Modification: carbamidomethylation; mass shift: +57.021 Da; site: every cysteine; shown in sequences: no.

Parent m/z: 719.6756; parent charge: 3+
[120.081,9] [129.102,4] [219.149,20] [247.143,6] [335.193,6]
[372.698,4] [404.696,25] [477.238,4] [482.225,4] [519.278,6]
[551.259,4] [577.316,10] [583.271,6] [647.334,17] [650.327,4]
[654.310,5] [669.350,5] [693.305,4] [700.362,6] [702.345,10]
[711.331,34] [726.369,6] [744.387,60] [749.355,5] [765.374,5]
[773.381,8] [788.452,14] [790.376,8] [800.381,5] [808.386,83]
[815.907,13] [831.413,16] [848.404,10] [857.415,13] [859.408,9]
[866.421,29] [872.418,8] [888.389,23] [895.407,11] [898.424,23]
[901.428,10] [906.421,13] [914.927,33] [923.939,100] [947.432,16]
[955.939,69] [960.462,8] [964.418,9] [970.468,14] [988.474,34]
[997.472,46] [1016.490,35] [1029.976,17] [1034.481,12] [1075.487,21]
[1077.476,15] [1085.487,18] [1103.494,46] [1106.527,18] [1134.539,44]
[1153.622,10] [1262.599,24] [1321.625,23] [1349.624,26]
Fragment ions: 335.193 y3 | 482.225 y4 | 583.271 y5 | 654.310 y6 | 711.331 y7 | 808.386 y8 | 404.696 y8++ | 895.407 y9 | 898.424 y17++ | 955.939 y18++ | 247.143 b2 | 1134.539 b10 | 1262.599 b11 | 1349.624 b12 | 129.102 y1-H2O | 519.278 y5-CH4SO | 647.334 y7-CH4SO | 744.387 y8-CH4SO | 790.376 y8-H2O | 372.698 y8-CH4SO++ | 831.413 y9-CH4SO | 866.421 y17-CH4SO++ | 923.939 y18-CH4SO++ | 947.432 y18-NH3++ | 988.474 b9-NH3 | 219.149 a2 | 1321.625 a12 | 120.081 immonium F
Best candidate: VFDTTLRDGEQSPGATM(+15.99)TSK [near certain]
Modified residues: oxidation on M17; Chemical formula: C89H145N25O35S; Monoisotopic mass: 2156.0056 Da; Matched intensity: 59%; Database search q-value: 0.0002; Source protein: 2-isopropylmalate synthase (PPAR00522_LOCUS18002, A0A7S0VD69); Neutral mass: 2156.005 Da

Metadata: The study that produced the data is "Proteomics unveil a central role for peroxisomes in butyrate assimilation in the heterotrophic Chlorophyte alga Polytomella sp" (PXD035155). The sample originates from Polytomella sp. SAG 198.80. Recorded for this sample: strain: SAG 198.80; material: cells; medium: HAP medium with acetate (1 gC/L); time: exponential growth phase. Digestion enzyme: trypsin. Tandem mass spectra were obtained on Q Exactive HF.